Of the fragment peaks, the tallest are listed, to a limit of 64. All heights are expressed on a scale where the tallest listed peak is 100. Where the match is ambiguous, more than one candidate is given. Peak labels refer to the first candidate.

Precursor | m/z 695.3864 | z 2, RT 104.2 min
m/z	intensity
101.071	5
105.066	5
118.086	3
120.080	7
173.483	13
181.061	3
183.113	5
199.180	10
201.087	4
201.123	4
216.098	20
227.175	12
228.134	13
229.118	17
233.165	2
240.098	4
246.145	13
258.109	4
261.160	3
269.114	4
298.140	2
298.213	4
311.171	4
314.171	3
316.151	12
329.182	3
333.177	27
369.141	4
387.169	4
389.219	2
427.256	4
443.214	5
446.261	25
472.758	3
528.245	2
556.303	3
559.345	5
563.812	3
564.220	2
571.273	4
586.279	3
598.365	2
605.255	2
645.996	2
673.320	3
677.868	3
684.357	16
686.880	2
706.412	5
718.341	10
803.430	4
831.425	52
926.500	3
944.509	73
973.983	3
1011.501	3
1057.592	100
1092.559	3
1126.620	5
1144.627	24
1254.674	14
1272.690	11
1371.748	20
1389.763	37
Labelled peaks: y1 (118.09); y2 (246.15); y3 (333.18); y4 (446.26); y5 (559.35); y6 (706.41); y9 (1092.56); b2 (227.18); b3 (298.21); b4 (427.26); b5 (556.30); b6 (684.36); b7 (831.43); b8 (944.51); b9 (1057.59); b10 (1144.63); b11 (1272.69); y2-H2O (228.13); y2-NH3 (229.12); y3-NH3 (316.15); b8-H2O (926.50); b10-H2O (1126.62); b11-H2O (1254.67); a2 (199.18); a7 (803.43); p (1389.76); LS-H2O internal (183.11); AE internal (201.09); LS internal (201.12); SQ internal (216.10); FI-CO internal (233.17); EQ-H2O internal (240.10); EQ internal (258.11); FI internal (261.16); LSQ-H2O internal (311.17); LAE internal (314.17); LSQ internal (329.18); QFI internal (389.22); LAEE internal (443.21); Imm-Q (101.07); Imm-F (120.08)
Top hit: ILAEEQFILSQV
Posterior probability: 99%
Modifications: none; Chemical formula: C64H104N14O20; Calculated monoisotopic mass: 1388.7551 Da; Bond coverage: 10 of 11; Protein match: Dynactin subunit 3 (DCTN3, O75935); Protein positions: 87-98; Neutral mass: 1388.758 Da

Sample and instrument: Organism of origin: Homo sapiens. Sample conditions: run type: fraction series; strain: SK-N-MC expressing HLA-A*02:01; material: cells; health: Ewing sarcoma; treatment: untreated; extract: HLA class I peptides (bb7.2 immunoprecipitation); fraction: 8. No enzymatic digestion preceded the measurement of these peptides. Instrument = Orbitrap Fusion.